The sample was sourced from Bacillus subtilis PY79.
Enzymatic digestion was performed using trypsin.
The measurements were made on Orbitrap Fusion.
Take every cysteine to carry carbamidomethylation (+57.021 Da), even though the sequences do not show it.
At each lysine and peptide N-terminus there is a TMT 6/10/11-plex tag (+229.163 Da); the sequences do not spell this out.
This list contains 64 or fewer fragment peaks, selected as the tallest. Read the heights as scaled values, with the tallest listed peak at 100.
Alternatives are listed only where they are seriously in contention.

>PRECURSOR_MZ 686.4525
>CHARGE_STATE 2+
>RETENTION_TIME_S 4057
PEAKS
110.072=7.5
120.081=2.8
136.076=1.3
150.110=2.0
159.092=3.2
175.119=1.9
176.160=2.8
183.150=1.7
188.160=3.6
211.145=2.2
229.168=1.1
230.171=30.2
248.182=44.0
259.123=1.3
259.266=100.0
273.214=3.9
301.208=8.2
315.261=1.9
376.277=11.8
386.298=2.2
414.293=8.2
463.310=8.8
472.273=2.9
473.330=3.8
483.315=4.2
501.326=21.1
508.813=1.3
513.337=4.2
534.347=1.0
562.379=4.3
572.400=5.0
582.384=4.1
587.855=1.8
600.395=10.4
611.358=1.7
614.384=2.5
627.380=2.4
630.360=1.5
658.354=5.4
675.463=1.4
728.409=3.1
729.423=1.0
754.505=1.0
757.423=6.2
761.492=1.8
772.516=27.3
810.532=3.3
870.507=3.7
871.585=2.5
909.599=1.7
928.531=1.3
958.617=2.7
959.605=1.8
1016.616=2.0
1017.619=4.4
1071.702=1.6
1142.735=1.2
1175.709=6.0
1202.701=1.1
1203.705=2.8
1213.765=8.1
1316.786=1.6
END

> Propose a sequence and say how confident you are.
ALSVPLVSK
Conf.: 99%

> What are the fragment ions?
y1: 376.277
y2: 463.310
y3: 562.379
y4: 675.463
y5: 772.516
y6: 871.585
y7: 958.617
y8: 1071.702
b1: 301.208
b2: 414.293
b3: 501.326
b4: 600.395
b6: 810.532
b7: 909.599
y5-H2O: 754.505
b3-H2O: 483.315
b4-H2O: 582.384
a1: 273.214
a2: 386.298
a3: 473.330
a4: 572.400
intact tag: 230.171

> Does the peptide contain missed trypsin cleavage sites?
No, none.